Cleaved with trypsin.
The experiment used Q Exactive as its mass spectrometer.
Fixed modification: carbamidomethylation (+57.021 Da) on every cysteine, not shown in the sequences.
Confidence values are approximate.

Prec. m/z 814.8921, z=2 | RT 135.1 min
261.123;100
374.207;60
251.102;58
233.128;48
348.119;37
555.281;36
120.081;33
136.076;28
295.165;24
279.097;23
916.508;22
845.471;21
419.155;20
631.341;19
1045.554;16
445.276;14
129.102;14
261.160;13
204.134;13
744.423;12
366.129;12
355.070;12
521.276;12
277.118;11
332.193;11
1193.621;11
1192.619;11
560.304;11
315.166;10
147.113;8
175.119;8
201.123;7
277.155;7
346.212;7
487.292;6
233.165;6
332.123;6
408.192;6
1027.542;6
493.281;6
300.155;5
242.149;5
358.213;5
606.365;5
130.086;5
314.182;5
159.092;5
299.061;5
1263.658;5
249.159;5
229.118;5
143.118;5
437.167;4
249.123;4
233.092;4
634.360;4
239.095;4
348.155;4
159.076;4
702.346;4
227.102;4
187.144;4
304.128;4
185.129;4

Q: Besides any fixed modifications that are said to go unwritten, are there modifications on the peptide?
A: Nope.

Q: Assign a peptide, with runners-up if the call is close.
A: DYSAFEATIADLQGK
Est. probability: 99%

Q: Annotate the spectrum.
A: F immonium (120.08), y1-H2O (129.10), y1-NH3 (130.09), Y immonium (136.08), y1 (147.11), int. SA (159.08), int. IA (185.13), int. DL-CO (201.12), y2 (204.13), int. DL (229.12), int. LQ (242.15), int. FE-CO (249.12), a2 (251.10), int. FE (277.12), b2 (279.10), int. IAD (300.16), y3-H2O (314.18), y3-NH3 (315.17), y3 (332.19), b3-H2O (348.12), int. AFE (348.16), b3 (366.13), b4-H2O (419.16), b4 (437.17), y4 (445.28), y5 (560.30), y6 (631.34), y7 (744.42), y8 (845.47), y9 (916.51), y10-H2O (1027.54), y10 (1045.55), y11 (1192.62), y11 M+1 (1193.62), y12 (1263.66)